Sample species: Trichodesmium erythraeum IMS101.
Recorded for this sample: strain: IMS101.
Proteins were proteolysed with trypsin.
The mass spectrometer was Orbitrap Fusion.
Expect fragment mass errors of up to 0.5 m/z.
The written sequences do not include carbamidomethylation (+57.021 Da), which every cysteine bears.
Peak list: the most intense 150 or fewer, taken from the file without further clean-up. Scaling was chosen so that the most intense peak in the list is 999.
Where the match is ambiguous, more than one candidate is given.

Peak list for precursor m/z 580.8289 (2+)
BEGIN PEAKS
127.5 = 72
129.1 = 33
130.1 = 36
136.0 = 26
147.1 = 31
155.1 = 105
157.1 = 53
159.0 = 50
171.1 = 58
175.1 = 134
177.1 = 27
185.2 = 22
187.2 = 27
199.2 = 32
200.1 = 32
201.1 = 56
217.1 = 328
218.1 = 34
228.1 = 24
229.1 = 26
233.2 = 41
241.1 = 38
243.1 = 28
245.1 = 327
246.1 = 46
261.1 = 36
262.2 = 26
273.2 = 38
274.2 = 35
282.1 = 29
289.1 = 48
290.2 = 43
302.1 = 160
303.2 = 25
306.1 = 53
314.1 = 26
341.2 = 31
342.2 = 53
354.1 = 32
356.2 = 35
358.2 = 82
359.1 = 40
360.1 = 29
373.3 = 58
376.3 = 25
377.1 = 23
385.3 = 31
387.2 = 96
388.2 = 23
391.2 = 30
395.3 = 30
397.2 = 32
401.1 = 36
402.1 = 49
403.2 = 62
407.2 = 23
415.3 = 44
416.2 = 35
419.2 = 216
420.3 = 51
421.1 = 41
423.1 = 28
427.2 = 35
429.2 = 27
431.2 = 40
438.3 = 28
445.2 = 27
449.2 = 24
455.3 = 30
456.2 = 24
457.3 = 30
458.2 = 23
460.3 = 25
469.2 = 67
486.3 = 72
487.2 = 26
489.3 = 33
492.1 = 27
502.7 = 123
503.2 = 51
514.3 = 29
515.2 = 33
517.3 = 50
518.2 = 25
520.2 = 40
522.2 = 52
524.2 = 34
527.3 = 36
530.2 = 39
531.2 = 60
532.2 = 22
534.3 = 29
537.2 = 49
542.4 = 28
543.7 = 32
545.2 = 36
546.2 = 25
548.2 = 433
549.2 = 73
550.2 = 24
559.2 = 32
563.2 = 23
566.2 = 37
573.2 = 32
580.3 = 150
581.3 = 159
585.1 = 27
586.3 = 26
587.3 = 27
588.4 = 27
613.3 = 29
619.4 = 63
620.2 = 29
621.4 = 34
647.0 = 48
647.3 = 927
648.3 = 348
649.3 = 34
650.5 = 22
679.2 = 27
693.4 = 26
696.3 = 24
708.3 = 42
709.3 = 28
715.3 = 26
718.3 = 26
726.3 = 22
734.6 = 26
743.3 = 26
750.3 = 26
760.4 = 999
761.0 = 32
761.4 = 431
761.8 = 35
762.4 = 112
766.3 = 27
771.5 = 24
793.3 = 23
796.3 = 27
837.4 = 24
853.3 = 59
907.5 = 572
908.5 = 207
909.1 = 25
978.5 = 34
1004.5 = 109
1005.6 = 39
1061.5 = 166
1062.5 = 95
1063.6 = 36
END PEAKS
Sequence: VGPFIVELMR (confidence 99%)
PTMs: none | Share of listed intensity explained: 43% | Cleavages seen: 9 of 9 | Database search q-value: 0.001 | From protein: Cytochrome b6 (petB, Q116S5) | Position in protein: 168-177 | Organism: Trichodesmium erythraeum | Specificity: one end was not made by the enzyme | Stretches of unproven order: none
Interpreted peaks:
175.1: y1
306.1: y2
419.2: y3
548.2: y4
647.3: y5
760.4: y6
907.5: y7
1004.5: y8
502.7: y8++
1061.5: y9
514.3: b5
613.3: b6
129.1: a2
420.3: y3 iso1
549.2: y4 iso1
648.3: y5 iso1
908.5: y7 iso1
1005.6: y8 iso1
1062.5: y9 iso1